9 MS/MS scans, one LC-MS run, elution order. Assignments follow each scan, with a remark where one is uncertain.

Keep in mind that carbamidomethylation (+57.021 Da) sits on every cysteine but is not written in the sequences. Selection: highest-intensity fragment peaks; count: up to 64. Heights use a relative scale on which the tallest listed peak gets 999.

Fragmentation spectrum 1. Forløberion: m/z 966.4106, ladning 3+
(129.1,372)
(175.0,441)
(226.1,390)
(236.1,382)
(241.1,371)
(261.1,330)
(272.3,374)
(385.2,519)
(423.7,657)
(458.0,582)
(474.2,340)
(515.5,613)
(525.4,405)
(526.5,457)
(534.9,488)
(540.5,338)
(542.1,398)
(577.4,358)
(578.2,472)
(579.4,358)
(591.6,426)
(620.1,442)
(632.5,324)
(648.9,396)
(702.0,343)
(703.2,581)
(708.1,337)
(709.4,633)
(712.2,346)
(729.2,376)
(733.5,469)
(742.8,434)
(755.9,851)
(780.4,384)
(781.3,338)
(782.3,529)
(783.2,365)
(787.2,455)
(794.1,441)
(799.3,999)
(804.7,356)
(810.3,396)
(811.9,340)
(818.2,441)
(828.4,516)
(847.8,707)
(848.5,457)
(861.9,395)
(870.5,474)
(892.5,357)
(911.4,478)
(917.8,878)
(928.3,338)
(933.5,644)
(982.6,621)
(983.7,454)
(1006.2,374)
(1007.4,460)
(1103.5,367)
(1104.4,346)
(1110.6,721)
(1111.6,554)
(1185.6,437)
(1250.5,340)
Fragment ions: {"272.3": "y2 +PR", "709.4": "y6", "911.4": "y8 +TT", "982.6": "y9 +A", "1110.6": "y10 +Q", "799.3": "y16^2", "848.5": "y17^2 +V", "742.8": "b14^2", "1103.5": "b11-H3PO4", "933.5": "p-H3PO4^3", "983.7": "y9 iso1", "1111.6": "y10 iso1"}
Best candidate: S(+79.97)AGDDNLS(+79.97)GHSVPSSGSAQATTHQTAPR with an M+1 precursor
Confidence in the match: 40%
Also possible: S(+79.97)AGDDNLSGHS(+79.97)VPSSGSAQATTHQTAPR with an M+1 precursor (10%); SAGDDNLS(+79.97)GHS(+79.97)VPSSGSAQATTHQTAPR with an M+1 precursor (5%)
Same sequence; the site is what is uncertain.

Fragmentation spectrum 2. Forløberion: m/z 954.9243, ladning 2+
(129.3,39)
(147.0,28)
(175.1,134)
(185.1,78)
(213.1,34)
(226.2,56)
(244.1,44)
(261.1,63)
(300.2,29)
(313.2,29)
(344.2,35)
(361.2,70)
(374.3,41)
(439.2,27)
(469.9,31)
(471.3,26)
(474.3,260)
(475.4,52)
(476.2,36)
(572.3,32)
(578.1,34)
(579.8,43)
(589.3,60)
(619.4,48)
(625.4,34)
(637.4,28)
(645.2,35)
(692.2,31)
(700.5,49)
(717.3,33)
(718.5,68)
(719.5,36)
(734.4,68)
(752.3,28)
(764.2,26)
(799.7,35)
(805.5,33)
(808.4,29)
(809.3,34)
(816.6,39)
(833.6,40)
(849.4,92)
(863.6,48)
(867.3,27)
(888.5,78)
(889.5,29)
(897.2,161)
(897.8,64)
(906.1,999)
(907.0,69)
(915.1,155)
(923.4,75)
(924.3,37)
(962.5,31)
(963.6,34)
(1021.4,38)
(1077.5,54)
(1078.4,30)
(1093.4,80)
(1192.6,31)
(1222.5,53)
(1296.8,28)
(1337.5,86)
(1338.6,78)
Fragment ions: {"147.0": "y1 +K", "261.1": "y2 +N", "374.3": "y3 +L", "589.3": "y5 +TN", "717.3": "y7 +GA", "888.5": "y9 +GN", "645.2": "b5", "1021.4": "b8 +FNN(+0.98)", "572.3": "y5-NH3", "226.2": "b2-H2O", "313.2": "b3-H3PO4", "808.4": "b7-H3PO4", "923.4": "b8-H3PO4", "1222.5": "b12-H3PO4", "764.2": "a6", "906.1": "p-H3PO4^2", "924.3": "b8-H3PO4 iso1"}
Best candidate: RSS(+79.97)YAFNN(+0.98)GNGATNLNK
Confidence in the match: 80%
Also possible: RSS(+79.97)YAFN(+0.98)NGNGATNLNK (10%)
Protein: Deadenylation-dependent mRNA-decapping factor PAT1 (PAT1, P25644)

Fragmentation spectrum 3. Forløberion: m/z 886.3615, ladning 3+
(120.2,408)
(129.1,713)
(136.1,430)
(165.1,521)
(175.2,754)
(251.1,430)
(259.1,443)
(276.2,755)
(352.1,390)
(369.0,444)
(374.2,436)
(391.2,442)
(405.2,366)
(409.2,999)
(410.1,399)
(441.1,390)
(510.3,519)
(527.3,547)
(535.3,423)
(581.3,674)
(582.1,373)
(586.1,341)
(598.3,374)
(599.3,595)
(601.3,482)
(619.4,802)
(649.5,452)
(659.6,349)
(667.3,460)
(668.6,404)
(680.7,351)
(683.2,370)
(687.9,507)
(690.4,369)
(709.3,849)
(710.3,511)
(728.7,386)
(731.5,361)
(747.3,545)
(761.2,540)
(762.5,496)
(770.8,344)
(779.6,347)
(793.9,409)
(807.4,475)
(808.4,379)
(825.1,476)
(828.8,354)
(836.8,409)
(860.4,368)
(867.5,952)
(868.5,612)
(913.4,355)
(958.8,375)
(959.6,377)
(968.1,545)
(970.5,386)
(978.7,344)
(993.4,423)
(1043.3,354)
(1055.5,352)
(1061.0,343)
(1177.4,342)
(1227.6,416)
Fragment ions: {"175.2": "y1 +R", "409.2": "y3 +PH", "510.3": "y4 +T", "581.3": "y5 +A", "709.3": "y7 +GA", "867.5": "y9 +GT", "1055.5": "y11 +ST", "586.1": "y12^2 +D", "1227.6": "y13 +G", "276.2": "b2 +FQ", "120.2": "imm F", "710.3": "y7 iso1", "868.5": "y9 iso1"}
Best candidate: FQDPSDS(+79.97)DLNDDGDSTGTGAATPHR with an M+1 precursor
Confidence in the match: 60%
Also possible: FQDPS(+79.97)DSDLNDDGDSTGTGAATPHR with an M+1 precursor (35%)
Same sequence; the site is what is uncertain.
Protein: Inactive deaminase YJL070C (YJL070C, P40361)

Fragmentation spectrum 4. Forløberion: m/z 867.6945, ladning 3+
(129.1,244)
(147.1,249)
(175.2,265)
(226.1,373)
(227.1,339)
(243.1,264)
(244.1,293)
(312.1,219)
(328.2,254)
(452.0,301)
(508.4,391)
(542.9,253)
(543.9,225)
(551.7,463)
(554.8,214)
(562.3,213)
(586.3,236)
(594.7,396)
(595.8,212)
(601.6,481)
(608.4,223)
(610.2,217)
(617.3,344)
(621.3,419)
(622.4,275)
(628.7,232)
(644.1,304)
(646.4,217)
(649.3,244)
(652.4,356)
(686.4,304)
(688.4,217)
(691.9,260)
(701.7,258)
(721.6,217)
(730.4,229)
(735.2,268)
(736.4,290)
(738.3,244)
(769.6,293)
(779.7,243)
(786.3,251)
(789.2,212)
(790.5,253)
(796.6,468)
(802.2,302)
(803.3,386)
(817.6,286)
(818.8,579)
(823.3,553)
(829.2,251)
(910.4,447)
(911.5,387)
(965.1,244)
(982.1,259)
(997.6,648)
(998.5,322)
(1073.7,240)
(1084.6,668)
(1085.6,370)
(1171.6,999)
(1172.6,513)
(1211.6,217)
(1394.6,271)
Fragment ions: {"175.2": "y1 +R", "508.4": "y4 +IYG", "621.3": "y5 +I", "736.4": "y6 +D", "823.3": "y7 +S", "910.4": "y8 +S", "997.6": "y9 +S", "1084.6": "y10 +S", "542.9": "y10^2", "1171.6": "y11 +S", "586.3": "y11^2", "601.6": "b10^2", "802.2": "b14^2", "790.5": "b21^3", "328.2": "b4-H3PO4", "610.2": "b6-NH3 or b11-H3PO4^2", "998.5": "y9 iso1", "1085.6": "y10 iso1", "1172.6": "y11 iso1"}
Best candidate: GS(+79.97)NSNSS(+79.97)RHDNLSSSSSDIIYGR with an M+1 precursor
Confidence in the match: 30%
Also possible: GSNS(+79.97)NSS(+79.97)RHDNLSSSSSDIIYGR with an M+1 precursor (30%); GS(+79.97)NSNS(+79.97)SRHDNLSSSSSDIIYGR with an M+1 precursor (20%); GSNS(+79.97)NS(+79.97)SRHDNLSSSSSDIIYGR with an M+1 precursor (15%)
Same sequence; the site is what is uncertain.
Protein: Protein CCC1 (CCC1, P47818)

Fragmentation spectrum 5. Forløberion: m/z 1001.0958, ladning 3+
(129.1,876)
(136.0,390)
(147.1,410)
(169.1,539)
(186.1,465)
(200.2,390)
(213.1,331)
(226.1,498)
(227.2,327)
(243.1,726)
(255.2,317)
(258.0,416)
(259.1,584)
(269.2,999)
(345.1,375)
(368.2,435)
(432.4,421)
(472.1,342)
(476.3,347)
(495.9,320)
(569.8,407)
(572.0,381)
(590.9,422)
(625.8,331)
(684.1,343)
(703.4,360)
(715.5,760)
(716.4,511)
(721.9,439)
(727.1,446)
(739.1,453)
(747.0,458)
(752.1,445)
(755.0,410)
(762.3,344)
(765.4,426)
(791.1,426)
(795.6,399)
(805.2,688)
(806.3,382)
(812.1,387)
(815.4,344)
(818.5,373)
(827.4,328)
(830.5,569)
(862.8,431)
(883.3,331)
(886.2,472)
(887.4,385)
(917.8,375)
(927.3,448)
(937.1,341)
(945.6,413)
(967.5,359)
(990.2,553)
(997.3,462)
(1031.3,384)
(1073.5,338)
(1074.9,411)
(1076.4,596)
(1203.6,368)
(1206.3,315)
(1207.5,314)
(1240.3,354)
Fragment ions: {"147.1": "y1 +K", "432.4": "y3 +RE", "715.5": "y6 +GLI", "830.5": "y7 +D", "945.6": "y8 +D", "1203.6": "y10 +EE", "967.5": "y16^2", "186.1": "b2 +AN", "243.1": "b3 +G", "129.1": "y1-H2O"}
Best candidate: ANGAEENS(+79.97)VDLEETEEEEDDGLIREK with an M+1 precursor
Confidence in the match: 70%
Also possible: ANGAEENSVDLEET(+79.97)EEEEDDGLIREK with an M+1 precursor (20%)
Same sequence; the site is what is uncertain.
Protein: Ribosome biogenesis protein RLP7 (RLP7, P40693)

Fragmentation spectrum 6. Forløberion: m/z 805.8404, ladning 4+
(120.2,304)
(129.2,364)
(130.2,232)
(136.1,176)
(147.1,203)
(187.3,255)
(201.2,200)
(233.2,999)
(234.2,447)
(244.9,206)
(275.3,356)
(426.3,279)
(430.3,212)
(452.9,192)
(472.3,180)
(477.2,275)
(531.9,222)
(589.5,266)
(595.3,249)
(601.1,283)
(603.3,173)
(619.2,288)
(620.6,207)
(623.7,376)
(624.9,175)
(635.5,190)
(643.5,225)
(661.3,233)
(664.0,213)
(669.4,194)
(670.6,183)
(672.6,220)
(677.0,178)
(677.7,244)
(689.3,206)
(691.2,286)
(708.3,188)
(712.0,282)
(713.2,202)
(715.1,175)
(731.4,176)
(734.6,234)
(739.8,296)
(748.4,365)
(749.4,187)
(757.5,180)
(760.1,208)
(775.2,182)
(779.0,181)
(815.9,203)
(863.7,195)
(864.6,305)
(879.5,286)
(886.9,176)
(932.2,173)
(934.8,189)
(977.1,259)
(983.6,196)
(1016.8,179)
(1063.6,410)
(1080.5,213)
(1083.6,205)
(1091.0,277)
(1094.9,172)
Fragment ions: {"147.1": "y1 +K", "275.3": "y2 +K", "477.2": "y4 +SD", "619.2": "y6 +AA", "748.4": "y7 +E", "1063.6": "y10 +DAE", "886.9": "y23^3", "932.2": "b16^2", "129.2": "y1-H2O", "731.4": "y7-NH3", "233.2": "a2", "120.2": "imm F", "749.4": "y7 iso1"}
Best candidate: FIEATKES(+79.97)DEDSDADEFFDAEEAASDKK with an M+1 precursor
Confidence in the match: 30%
Also possible: FIEAT(+79.97)KESDEDSDADEFFDAEEAASDKK with an M+1 precursor (25%); FIEATKESDEDS(+79.97)DADEFFDAEEAASDKK with an M+1 precursor (25%)
Same sequence; the site is what is uncertain.

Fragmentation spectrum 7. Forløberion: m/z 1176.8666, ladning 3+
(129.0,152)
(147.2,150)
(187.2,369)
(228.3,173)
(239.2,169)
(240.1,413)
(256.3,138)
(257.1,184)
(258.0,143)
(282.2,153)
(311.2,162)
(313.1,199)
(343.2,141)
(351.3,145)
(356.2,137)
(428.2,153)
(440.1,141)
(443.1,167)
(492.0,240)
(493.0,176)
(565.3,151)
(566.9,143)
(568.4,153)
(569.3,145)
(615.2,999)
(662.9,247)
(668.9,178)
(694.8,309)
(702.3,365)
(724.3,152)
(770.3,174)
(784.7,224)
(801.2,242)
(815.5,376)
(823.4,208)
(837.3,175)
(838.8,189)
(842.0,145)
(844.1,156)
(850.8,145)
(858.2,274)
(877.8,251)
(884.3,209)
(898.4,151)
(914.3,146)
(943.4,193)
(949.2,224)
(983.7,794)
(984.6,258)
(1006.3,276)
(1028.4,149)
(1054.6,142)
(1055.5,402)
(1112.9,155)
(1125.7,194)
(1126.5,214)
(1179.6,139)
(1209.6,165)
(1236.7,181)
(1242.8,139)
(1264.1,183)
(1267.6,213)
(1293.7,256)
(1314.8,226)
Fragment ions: {"147.2": "y1 +K", "615.2": "y5", "702.3": "y6 +S", "815.5": "y7 +L", "1054.6": "y10 +APA", "1125.7": "y11 +A", "343.2": "b3 +DVQ", "568.4": "b5 +KP", "770.3": "b7 +SD", "1236.7": "b13-H3PO4", "1264.1": "b25-H2O^2", "187.2": "a2", "983.7": "y9 or b20-H3PO4^2"}
Best candidate: DVQKPSDGPS(+79.97)ATASENEQAAAS(+79.97)TAAPALSPEEIK with an M+1 precursor
Confidence in the match: 15%
Also possible: DVQKPSDGPS(+79.97)ATAS(+79.97)ENEQAAASTAAPALSPEEIK with an M+1 precursor (15%); DVQKPSDGPSATAS(+79.97)ENEQAAAS(+79.97)TAAPALSPEEIK with an M+1 precursor (10%); DVQKPSDGPSAT(+79.97)ASENEQAAAS(+79.97)TAAPALSPEEIK with an M+1 precursor (10%)
Same sequence; the site is what is uncertain.

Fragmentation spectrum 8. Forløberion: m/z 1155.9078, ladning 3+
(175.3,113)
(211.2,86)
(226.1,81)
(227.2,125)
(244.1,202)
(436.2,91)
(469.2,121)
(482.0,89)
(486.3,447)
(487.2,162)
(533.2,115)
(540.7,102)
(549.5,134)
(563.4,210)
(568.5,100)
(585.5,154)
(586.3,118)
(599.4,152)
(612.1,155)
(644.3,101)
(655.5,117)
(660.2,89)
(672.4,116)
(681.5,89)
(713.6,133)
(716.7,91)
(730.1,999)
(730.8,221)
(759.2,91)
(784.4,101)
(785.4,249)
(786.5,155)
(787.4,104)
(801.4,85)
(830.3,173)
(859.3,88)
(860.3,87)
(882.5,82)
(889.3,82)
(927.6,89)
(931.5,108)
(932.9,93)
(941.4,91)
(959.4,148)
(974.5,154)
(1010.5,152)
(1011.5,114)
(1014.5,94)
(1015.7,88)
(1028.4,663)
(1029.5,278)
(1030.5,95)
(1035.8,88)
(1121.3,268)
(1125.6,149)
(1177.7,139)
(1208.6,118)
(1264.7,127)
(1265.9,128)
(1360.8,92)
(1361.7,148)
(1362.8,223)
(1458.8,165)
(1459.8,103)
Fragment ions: {"175.3": "y1 +R", "486.3": "y4 +PLT", "585.5": "y5 +V", "785.4": "y7 +TV", "1014.5": "y9 +ND", "1177.7": "y10 +Y", "1264.7": "y11 +S", "1361.7": "y12 +P", "681.5": "y12^2", "1458.8": "y13 +P", "730.1": "y13^2", "672.4": "b6", "759.2": "b7 +S", "882.5": "y8-H2O", "941.4": "b9-H2O", "1028.4": "b10-H3PO4", "1125.6": "b11-H3PO4", "563.4": "b11-H3PO4^2", "931.5": "a9", "612.1": "b12-H3PO4^2 or b11^2", "830.3": "b8 or b15^2", "487.2": "y4 iso1", "786.5": "y7 iso1", "1029.5": "b10-H3PO4 iso1", "1459.8": "y13 iso1"}
Best candidate: ERTATISAES(+79.97)PPPLQYNAPPSYNDTVVPLTR with an M+1 precursor
Confidence in the match: 95%
PTMs: phosphorylation on S10 | Protein: MAP-homologous protein 1 (MHP1, P43638) | Order taken from the database: E1-I6, A8-A18, N23-D24, T25-V26, P28-T30

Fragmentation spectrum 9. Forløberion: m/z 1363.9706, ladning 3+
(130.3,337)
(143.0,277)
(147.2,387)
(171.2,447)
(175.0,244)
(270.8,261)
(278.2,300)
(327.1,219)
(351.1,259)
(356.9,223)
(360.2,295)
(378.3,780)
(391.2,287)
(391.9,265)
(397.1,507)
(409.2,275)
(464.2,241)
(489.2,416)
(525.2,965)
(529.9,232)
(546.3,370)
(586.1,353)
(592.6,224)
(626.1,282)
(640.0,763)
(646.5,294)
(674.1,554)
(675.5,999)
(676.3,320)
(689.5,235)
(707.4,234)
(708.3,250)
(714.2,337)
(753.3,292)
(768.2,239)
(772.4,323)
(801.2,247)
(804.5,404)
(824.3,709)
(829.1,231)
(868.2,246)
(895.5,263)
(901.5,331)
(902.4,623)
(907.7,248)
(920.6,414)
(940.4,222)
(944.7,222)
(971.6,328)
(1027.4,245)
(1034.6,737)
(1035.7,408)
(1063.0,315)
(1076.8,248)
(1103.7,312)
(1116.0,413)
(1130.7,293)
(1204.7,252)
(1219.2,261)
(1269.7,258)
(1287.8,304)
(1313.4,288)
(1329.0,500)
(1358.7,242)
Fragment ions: {"147.2": "y1 +K", "378.3": "y4 +GSS", "525.2": "y5 +F", "753.3": "y7 +ID", "824.3": "y8 +A", "1034.6": "y10 +PI", "171.2": "b2 +AV", "920.6": "b9", "1076.8": "b10 +R", "1204.7": "b11 +Q", "360.2": "y4-H2O", "1103.7": "y11-H3PO4", "1287.8": "b12-H3PO4", "143.0": "a2", "1035.7": "y10 iso1"}
Best candidate: AVVIDDPPLRQT(+79.97)PEPFDEQSAYNPQS(+79.97)PIAIDFGSSK with an M+1 precursor
Confidence in the match: 50%
Also possible: AVVIDDPPLRQTPEPFDEQS(+79.97)AYNPQS(+79.97)PIAIDFGSSK with an M+1 precursor (15%); AVVIDDPPLRQTPEPFDEQSAY(+79.97)NPQS(+79.97)PIAIDFGSSK with an M+1 precursor (10%); AVVIDDPPLRQT(+79.97)PEPFDEQS(+79.97)AYNPQSPIAIDFGSSK with an M+1 precursor (5%)
Same sequence; the site is what is uncertain.
Protein: Actin-related protein 5 (ARP5, P53946)

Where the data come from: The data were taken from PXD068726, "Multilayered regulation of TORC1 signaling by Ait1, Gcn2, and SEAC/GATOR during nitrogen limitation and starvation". The analysed material came from Saccharomyces cerevisiae. The study examines how the TORC1 regulators Ait1, Gcn2 and SEAC/GATOR tune TORC1 signalling in budding yeast as cells shift from glutamine to proline medium and then to complete nitrogen starvation. Phosphoproteomics, with total protein measured from the enrichment flow-through, is compared across mutant strains and nitrogen conditions. Proteins reduced/alkylated (TCEP, iodoacetamide), digested with LysC then trypsin, C18 desalted, phosphopeptides enriched with Ti(IV)-IMAC (flow-through kept for total protein); label-free LC-MS/MS on Orbitrap Fusion Lumos. Protease: trypsin. MS instrument: Orbitrap Fusion Lumos. Fragments were measured at unit resolution, so match them within 0.5 m/z.